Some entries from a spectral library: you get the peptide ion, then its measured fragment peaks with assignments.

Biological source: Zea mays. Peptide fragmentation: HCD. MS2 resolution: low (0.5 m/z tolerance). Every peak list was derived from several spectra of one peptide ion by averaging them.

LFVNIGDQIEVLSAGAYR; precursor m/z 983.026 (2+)
129.32 14
130.18 10
135.97 22
169.19 8
175.10 20 y1
183.17 10
199.20 9
200.17 20
201.14 9
214.22 17
228.19 13
229.21 9
233.19 34 a2
244.15 12
261.19 40 b2
262.18 13
301.30 9
327.29 12
329.29 8
338.28 8 y2
341.27 13
360.25 13 b3
361.23 19
429.25 10
466.35 17 y4
467.46 8
470.29 9
474.34 20 b4
475.28 8 b4 iso1
537.38 16 y5
542.37 11
559.46 8 a5
587.45 11 b5
588.50 8
624.40 42 y6
625.40 15 y6 iso1
654.49 11
737.53 30 y7
738.51 14 y7 iso1
751.54 8
780.49 9
781.62 9
836.56 27 y8
837.54 15 y8 iso1
881.55 8
916.51 8
965.60 48 y9
966.57 22 y9 iso1
1078.70 30 y10
1079.69 18 y10 iso1
1080.62 9
1084.62 8
1189.76 9 y11-NH3
1206.78 20 y11
1207.68 16 y11 iso1
1321.73 18 y12
1322.80 14 y12 iso1
1378.82 100 y13
1379.82 73 y13 iso1
1380.81 23
1491.86 18 y14
1492.89 16 y14 iso1
1605.93 13 y15
1606.92 14 y15 iso1
Match confidence: 0.99

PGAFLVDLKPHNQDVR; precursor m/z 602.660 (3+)
129.46 34
155.12 29 b2
173.23 32
175.18 13 y1
185.23 5
200.24 14
201.22 9
226.23 40 b3
227.19 5
233.28 5
235.17 8
242.25 5
244.24 16
261.23 9
274.32 71 y2
275.28 10
276.21 10
328.27 12
345.28 19 a4
373.28 17 b4
384.90 7 y6++
389.38 8 y3
433.44 19 y7++
458.35 13 a5
486.38 13 b5
497.46 6 y8++
549.41 11
554.10 14 y9++
585.45 6 b6
592.40 15
593.48 5
611.67 10 y10++
631.43 10 y5
660.81 15 y11++
661.54 9
677.49 20
700.51 8 b7
717.69 14 y12++
767.20 7 b14++
768.45 10 y6
776.54 5
791.26 12 y13++
826.80 7 y14++
833.57 15
834.55 5
848.52 9 y7-NH3
855.31 18 y15++
865.54 100 y7
866.52 36 y7 iso1
867.51 6
947.60 5
948.53 6
976.60 6 y8-NH3
977.54 24
978.51 6
987.59 9
993.60 10 y8
994.61 5 y8 iso1
1004.60 34
1005.55 11
1047.58 5
1106.66 5 y9
1221.73 8 y10
1222.71 5 y10 iso1
Match confidence: 0.99

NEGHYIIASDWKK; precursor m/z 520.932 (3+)
147.13 17 y1
171.19 7
274.17 10
275.24 21 y2
277.28 9
315.20 18
334.22 14
358.24 25
379.19 8
410.24 8 a4
461.36 43 y3
567.30 17
573.34 17 a5
576.42 19 y4
584.32 14 b5-NH3
601.34 39 b5
610.38 16
645.39 5 y5-H2O
655.39 15
656.33 7
663.43 63 y5
664.48 23 y5 iso1
680.36 18
697.39 20 b6-NH3
734.48 100 y6
810.50 5 b7-NH3
847.56 40 y7
960.65 16 y8
961.68 7 y8 iso1
Match confidence: 0.99